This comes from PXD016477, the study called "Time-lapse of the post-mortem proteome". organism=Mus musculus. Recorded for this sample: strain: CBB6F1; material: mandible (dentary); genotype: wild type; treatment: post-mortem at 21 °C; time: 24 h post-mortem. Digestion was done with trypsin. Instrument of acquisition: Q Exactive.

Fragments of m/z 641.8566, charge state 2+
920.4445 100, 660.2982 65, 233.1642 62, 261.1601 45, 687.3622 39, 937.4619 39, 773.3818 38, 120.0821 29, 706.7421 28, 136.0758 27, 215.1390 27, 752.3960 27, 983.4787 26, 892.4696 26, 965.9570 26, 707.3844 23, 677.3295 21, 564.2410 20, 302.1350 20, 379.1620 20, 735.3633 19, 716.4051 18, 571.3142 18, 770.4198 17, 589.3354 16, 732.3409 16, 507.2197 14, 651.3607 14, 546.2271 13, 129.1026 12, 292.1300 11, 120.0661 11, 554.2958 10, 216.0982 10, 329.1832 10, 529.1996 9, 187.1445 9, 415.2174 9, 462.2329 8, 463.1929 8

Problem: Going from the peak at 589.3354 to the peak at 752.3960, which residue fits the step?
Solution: The match is tyrosine (Y): gap 163.0606, residue mass 163.0633.

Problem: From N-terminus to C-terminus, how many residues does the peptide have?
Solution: 11 residues.

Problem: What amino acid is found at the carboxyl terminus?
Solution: T (threonine).

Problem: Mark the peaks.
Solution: y1 = 120.0661 | b2 = 261.1601 | b5 = 589.3354 | b6 = 752.3960 | b8 = 937.4619 | y2-H2O = 215.1390 | b5-H2O = 571.3142 | b6-NH3 = 735.3633 | b8-NH3 = 920.4445 | a2 = 233.1642 | internal TN = 216.0982 | internal YQ = 292.1300 | internal ITN = 329.1832 | internal TNY = 379.1620 | internal YQGI = 462.2329 | internal NYQG = 463.1929 | internal TNYQ = 507.2197 | Imm-F = 120.0821 | Imm-Y = 136.0758

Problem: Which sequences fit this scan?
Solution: FLITNYQGILT [99%]

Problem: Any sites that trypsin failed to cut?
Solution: None were missed.

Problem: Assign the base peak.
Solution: The peak at m/z 920.4445 is the ion b8-NH3, which here means the first 8 residues (FLITNYQG), charge 1+ after loss of ammonia.

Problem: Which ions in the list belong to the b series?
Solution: b2, b5, b6 and b8.